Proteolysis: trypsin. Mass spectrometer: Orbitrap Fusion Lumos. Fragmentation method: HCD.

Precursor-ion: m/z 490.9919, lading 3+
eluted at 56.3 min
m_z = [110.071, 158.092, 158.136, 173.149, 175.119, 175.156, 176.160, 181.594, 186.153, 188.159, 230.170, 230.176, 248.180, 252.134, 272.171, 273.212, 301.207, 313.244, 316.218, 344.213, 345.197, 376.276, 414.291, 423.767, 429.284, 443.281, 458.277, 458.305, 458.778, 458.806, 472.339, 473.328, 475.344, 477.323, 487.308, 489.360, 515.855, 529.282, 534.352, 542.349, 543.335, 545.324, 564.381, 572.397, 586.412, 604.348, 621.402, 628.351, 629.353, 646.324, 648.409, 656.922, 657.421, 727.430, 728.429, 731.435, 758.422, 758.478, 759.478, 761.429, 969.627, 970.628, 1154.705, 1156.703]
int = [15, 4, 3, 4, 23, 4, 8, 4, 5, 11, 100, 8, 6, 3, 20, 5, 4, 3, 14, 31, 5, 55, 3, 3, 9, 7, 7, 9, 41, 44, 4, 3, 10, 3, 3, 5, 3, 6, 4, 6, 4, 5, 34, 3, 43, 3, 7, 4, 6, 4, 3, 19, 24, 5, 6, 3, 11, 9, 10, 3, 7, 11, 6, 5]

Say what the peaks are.
y1 (376.28), y2 (489.36), y3 (586.41), y4(2+) (472.34), y5(2+) (515.86), y6(2+) (564.38), b1 (344.21), b4(2+) (443.28), a1 (316.22), internal PSK[TMT6plex] (542.35), whole tag (230.17)

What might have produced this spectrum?
[TMT6plex]-NPSK[TMT6plex]PIK[TMT6plex] 99%

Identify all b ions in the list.
b1 and b4.